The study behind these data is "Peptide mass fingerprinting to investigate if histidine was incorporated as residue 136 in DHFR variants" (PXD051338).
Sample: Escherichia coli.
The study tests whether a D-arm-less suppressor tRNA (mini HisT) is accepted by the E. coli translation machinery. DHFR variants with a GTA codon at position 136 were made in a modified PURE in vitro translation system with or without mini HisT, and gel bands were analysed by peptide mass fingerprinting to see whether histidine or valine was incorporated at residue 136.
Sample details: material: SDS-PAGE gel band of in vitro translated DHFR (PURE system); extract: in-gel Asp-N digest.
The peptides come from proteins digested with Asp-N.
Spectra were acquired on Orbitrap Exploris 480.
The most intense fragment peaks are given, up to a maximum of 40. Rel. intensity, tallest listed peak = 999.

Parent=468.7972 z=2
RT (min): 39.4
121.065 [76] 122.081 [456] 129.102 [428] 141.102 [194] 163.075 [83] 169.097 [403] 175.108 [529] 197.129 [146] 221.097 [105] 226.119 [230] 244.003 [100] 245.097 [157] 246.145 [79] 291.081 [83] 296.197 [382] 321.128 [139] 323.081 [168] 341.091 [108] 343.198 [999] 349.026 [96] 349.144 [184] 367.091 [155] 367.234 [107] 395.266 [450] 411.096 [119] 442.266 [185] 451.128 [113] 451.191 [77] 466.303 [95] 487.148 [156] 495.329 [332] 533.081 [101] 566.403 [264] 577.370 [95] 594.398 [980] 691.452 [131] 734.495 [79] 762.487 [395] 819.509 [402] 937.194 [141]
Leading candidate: KAPVVVPAGV
Reliability: confident
Also possible: n/a
Chemical formula: C44H77N11O11; Theoretical neutral mass: 935.5804 Da; Error: -0.6 ppm; Intensity explained: 67%; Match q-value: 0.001; Protein: Large ribosomal subunit protein uL6 (rplF, P0AG57); Termini: one end was not made by the enzyme; Residues whose order the peaks leave open: K1-V5
Matched peaks: 175.108 [y2], 246.145 [y3], 343.198 [y4], 442.266 [y5], 495.329 [b5], 594.398 [b6], 691.452 [b7], 762.487 [b8], 819.509 [b9], 577.370 [b6-NH3], 566.403 [a6], 734.495 [a8], 141.102 [internal AP-CO], 169.097 [internal AP], 197.129 [internal PV], 226.119 [internal PAG], 296.197 [internal PVV], 367.234 [internal APVV], 395.266 [internal PVVV]